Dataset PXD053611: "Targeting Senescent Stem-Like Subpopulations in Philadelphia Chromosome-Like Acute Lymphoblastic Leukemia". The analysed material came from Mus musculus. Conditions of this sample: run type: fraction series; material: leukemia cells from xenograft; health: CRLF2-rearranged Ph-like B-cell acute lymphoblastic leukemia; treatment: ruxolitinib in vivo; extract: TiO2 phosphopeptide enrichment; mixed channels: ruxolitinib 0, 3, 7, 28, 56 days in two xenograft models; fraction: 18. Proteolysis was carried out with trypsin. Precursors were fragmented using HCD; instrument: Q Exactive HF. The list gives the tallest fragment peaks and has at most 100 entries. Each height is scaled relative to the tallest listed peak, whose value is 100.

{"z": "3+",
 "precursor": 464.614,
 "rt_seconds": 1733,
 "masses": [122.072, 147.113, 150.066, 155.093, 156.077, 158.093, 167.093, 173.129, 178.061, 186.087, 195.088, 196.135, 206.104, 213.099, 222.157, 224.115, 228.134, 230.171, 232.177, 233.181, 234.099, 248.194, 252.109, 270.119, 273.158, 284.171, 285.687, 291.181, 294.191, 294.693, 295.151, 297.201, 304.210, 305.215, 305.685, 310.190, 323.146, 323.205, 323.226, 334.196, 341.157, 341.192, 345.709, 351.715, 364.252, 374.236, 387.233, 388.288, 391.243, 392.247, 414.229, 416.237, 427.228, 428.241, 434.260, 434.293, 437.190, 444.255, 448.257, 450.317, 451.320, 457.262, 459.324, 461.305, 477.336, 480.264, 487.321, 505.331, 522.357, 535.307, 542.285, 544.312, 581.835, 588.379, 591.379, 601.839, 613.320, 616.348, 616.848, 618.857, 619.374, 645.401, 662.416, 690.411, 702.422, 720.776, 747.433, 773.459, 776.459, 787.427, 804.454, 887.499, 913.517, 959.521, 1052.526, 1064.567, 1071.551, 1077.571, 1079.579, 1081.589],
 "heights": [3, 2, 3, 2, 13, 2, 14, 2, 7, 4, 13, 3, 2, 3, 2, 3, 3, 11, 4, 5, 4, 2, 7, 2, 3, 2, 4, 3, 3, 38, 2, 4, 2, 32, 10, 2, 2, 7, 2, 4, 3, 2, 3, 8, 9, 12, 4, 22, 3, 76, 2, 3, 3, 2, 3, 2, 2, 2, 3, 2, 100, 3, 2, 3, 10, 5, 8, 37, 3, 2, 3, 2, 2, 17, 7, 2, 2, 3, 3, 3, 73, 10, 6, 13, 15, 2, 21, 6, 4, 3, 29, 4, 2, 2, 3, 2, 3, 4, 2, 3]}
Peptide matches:
#1 (+304.21)-NTGIGGHK(+304.21), fairly confident, 90%
Modifications: a TMTpro tag on the N-terminus and a TMTpro tag on K8
Chemical formula: C48[13C]14H104N14[15N]4O17
Monoisotopic mass: 1390.8178 Da
Explained intensity: 38%
Cleavages seen: 4 of 7
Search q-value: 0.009
Protein: Transcriptional repressor p66-beta (Gatad2b, Q8VHR5)
Protein positions: 558-565
Measured neutral mass: 1390.820 Da
Assigned peaks: internal GIG 228.134; internal GGH 252.109; y2^2 294.693; intact tag 305.215; y3^2 323.205; y4^2 351.715; y1-17 434.293; y1 451.320; y2 588.379; y3 645.401; a4 662.416; b4 690.411; y4 702.422; b5 747.433; a6 776.459; b6-17 787.427; b6 804.454